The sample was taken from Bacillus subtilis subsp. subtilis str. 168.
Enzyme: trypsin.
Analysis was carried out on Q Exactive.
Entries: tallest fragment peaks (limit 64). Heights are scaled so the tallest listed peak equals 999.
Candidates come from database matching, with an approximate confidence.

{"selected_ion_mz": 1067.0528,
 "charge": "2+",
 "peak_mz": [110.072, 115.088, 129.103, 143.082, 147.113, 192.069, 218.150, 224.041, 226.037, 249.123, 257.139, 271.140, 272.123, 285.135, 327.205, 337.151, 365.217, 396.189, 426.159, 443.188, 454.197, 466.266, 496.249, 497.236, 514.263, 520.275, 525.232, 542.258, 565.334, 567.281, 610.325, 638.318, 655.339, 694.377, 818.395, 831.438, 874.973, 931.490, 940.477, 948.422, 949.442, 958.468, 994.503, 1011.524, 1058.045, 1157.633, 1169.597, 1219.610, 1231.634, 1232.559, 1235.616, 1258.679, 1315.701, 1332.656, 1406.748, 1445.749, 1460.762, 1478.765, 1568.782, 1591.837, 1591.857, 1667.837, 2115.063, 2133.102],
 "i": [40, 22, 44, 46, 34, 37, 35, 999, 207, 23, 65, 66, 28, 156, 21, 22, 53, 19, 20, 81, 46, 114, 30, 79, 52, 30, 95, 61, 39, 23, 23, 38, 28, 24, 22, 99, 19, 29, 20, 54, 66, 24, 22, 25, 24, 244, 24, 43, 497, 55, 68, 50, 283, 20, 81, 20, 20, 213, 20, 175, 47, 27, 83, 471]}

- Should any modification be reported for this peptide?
  No, nothing to report.

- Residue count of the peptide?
  Number of residues: 20.

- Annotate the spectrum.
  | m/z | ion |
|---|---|
| 110.072 | immonium H |
| 115.088 | a2 |
| 129.103 | y1-18 |
| 143.082 | b2 |
| 147.113 | y1 |
| 218.150 | y2 |
| 271.140 | int(NGV) |
| 272.123 | b3 |
| 327.205 | int(PTK) |
| 365.217 | y3 |
| 426.159 | b5-17 |
| 443.188 | b5 |
| 466.266 | y4 |
| 496.249 | int(TKHE) |
| 514.263 | a6 |
| 525.232 | b6-17 |
| 542.258 | b6 |
| 565.334 | y5 |
| 638.318 | b7-17 |
| 655.339 | b7 |
| 694.377 | y6 |
| 818.395 | b8 |
| 831.438 | y7 |
| 931.490 | y17(2+) |
| 958.468 | b18(2+) |
| 1058.045 | precursor-18(2+) |
| 1157.633 | y10 |
| 1258.679 | y11 |
| 1315.701 | y12 |
| 1460.762 | y13-18 |
| 1478.765 | y13 |
| 1568.782 | b15 |
| 1591.857 | y14 |
| 1667.837 | b16 |
| 2133.102 | precursor |

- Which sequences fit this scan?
  AAENGVLYGTPTKHEVTFAK [confident]